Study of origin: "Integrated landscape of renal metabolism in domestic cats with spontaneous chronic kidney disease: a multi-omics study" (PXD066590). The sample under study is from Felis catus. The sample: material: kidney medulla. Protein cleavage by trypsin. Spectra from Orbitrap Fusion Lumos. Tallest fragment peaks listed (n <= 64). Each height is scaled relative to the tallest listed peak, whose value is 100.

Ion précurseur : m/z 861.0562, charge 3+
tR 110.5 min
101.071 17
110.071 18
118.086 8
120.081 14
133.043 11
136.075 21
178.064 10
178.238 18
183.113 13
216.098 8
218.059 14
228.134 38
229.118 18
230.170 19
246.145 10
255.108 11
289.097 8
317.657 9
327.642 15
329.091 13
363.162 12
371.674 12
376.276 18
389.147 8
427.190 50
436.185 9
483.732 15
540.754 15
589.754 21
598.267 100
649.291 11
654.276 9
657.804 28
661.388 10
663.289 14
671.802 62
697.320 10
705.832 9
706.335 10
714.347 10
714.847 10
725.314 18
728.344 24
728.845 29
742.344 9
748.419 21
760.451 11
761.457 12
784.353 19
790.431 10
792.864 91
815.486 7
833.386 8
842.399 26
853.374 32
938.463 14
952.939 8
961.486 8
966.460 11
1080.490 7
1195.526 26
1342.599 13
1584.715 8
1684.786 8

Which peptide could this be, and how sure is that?
  HREAC(+57.02)AQLNDFLEVYGSQGC(+57.02)QV (confidence 99%)

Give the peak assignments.
b10 2+ 598.27, b13 2+ 792.86, b11 2+ 671.80, b7 2+ 427.19, y2-H2O 228.13, b7 853.37, b12 2+ isotope 728.85, b14 2+ 842.40, b10 1195.53, b12 2+ 728.34, imm. Y 136.08, b10-NH3 2+ 589.75, b13-NH3 2+ 784.35, imm. H 110.07, b6 725.31, y2-NH3 229.12, imm. Q 101.07, b5 2+ 327.64, b9 2+ 540.75, b8 2+ 483.73, int(GC(+57.02)) 218.06, a8 938.46, b11-NH3 2+ 663.29, imm. F 120.08, b11 1342.60, b6 2+ 363.16, imm. C(cam) 133.04, b8 966.46, a6 697.32, y2 246.15, b5 654.28, int(YGSQ) 436.19, int(C(+57.02)Q) 289.10, int(SQ) 216.10, y1 118.09, b14-H2O 2+ 833.39, b13 1584.72, y3-NH3 389.15, b9 1080.49

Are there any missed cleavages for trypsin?
1 left uncut: after R2.

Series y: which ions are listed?
y1 and y2.